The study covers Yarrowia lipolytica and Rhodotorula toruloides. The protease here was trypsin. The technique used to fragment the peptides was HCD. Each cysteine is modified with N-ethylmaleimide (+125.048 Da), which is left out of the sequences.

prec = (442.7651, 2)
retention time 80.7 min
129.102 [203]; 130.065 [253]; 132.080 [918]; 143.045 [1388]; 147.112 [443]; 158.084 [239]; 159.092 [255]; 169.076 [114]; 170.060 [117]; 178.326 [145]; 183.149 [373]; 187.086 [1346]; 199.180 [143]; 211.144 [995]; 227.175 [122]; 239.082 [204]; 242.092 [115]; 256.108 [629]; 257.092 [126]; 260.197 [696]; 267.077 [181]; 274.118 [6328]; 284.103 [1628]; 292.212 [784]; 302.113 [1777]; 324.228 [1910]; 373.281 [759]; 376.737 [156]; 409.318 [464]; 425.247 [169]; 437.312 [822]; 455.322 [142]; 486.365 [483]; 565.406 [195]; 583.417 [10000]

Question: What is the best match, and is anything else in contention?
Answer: DWPLLLK
Certainty: 0.99

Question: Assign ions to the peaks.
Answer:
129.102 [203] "y1-H2O+"; 130.065 [253] "?"; 132.080 [918] "?"; 143.045 [1388] "?"; 147.112 [443] "y1+"; 158.084 [239] "?"; 159.092 [255] "W immonium"; 169.076 [114] "?"; 170.060 [117] "?"; 178.326 [145] "?"; 183.149 [373] "internal-PL-CO"; 187.086 [1346] "?"; 199.180 [143] "internal-LL-CO"; 211.144 [995] "internal-PL"; 227.175 [122] "internal-LL"; 239.082 [204] "?"; 242.092 [115] "?"; 256.108 [629] "?"; 257.092 [126] "?"; 260.197 [696] "y2+"; 267.077 [181] "?"; 274.118 [6328] "a2+"; 284.103 [1628] "b2-H2O+"; 292.212 [784] "y5++"; 302.113 [1777] "b2+"; 324.228 [1910] "internal-PLL"; 373.281 [759] "y3+"; 376.737 [156] "y6-NH3++"; 409.318 [464] "?"; 425.247 [169] "?"; 437.312 [822] "internal-PLLL"; 455.322 [142] "?"; 486.365 [483] "y4+"; 565.406 [195] "?"; 583.417 [10000] "y5+"

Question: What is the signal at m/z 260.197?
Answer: The annotation at m/z 260.197 is y2+, which stands for the last 2 residues (LK), charge 1+.

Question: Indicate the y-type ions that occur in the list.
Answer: y1, y2, y3, y4 and y5.

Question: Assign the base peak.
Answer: Assignment for m/z 583.417: y5+, i.e. the last 5 residues (PLLLK), charge 1+.

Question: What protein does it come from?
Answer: H/ACA ribonucleoprotein complex subunit CBF5 (Rt10032_c16g5668, A0A511KMS2, Rhodotorula toruloides), residues 25 to 31 (shared; other genes: 2).